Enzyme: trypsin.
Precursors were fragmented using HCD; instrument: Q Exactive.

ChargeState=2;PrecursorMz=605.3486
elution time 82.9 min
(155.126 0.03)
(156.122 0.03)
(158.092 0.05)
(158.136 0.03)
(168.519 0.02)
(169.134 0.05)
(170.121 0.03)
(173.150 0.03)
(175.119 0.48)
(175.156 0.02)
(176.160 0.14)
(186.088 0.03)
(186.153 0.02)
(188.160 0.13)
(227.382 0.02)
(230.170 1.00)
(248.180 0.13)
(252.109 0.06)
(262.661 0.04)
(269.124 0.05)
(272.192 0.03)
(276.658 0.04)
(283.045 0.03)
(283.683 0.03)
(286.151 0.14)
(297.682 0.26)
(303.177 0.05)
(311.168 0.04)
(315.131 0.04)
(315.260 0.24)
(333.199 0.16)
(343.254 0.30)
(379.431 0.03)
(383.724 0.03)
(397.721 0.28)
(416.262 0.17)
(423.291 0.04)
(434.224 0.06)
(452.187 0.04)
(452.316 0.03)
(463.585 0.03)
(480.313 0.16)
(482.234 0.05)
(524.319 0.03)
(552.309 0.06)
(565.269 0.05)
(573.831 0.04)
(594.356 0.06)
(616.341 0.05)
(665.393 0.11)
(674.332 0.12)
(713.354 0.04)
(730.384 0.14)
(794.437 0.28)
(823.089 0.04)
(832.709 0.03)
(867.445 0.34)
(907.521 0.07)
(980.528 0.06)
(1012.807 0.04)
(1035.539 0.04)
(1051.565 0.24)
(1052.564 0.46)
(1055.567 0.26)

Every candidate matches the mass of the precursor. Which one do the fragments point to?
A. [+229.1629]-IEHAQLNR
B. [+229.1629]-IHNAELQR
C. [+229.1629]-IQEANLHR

B, which is [+229.1629]-IHNAELQR. Series b and y, matched ions: 4 for A, 15 for B and 4 for C.

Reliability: 99%
Explained peaks: y1+ = 175.119, y2+ = 303.177, y3+ = 416.262, y5+ = 616.341, y6+ = 730.384, y7+ = 867.445, y7++ = 434.224, b1+ = 343.254, b2+ = 480.313, b3+ = 594.356, b4+ = 665.393, b4++ = 333.199, b5+ = 794.437, b5++ = 397.721, b6+ = 907.521, y1-NH3+ = 158.092, y2-NH3+ = 286.151, y6-NH3+ = 713.354, a1+ = 315.260, a2+ = 452.316, int NA = 186.088, int HN = 252.109, int NAE = 315.131, int HNAE = 452.187, whole tag = 230.170